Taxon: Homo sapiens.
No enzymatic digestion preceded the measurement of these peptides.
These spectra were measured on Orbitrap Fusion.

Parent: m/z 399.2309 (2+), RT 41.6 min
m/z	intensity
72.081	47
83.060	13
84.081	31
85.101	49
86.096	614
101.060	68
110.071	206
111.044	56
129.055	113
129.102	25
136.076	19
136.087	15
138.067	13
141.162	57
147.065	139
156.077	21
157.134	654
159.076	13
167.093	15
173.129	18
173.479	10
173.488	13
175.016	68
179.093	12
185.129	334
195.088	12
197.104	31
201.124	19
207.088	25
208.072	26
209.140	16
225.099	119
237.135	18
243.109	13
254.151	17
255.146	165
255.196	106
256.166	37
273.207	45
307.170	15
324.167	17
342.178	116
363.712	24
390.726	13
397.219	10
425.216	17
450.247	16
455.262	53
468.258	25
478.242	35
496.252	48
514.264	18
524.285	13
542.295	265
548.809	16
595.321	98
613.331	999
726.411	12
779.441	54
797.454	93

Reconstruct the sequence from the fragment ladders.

A neutral mass of 796.447 Da follows from the precursor at m/z 399.2309 with charge 2+.

y series from the C-terminal end, starting value H2O + H+ (19.018):
y2 255.146: +236.128 = a gap (could be H + V, in either order)
y3 342.178: +87.032 = S
y4 455.262: +113.084 = L/I
y5 542.295: +87.033 = S
y6 613.331: +71.036 = A
y7 726.411: +113.080 = L/I
Going from the last y ion to the whole peptide (MH+): 71.04 = A

b series | from N-terminus | start H+ (1.007):
b2 185.129: +184.122 = a gap (could be A + L/I, in either order)
b3 256.166: +71.037 = A

Putting the steps together: ALASLS[gap 236.128]. This is not a full sequence. L stands for leucine or isoleucine, which have the same mass.

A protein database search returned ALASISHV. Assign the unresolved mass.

236.128: HV, 236.127 by calculation
Its calculated mass is 796.444 Da, and the precursor gives 796.447.

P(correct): 0.99
Explained peaks: V immonium 72.081 | L/I immonium 86.096 | H immonium 110.071 | a2 157.134 | int(AS) 159.076 | int(SI-CO) 173.129 | b2 185.129 | int(SH-CO) 197.104 | int(SI) 201.124 | int(SH-H2O) 207.088 | int(SH) 225.099 | y2-H2O 237.135 | y2 255.146 | b3 256.166 | y6++ 307.170 | y3-H2O 324.167 | y3 342.178 | y7++ 363.712 | int(SISH) 425.216 | y4 455.262 | y5-H2O 524.285 | y5 542.295 | y6-H2O 595.321 | y6 613.331 | y7 726.411 | precursor 797.454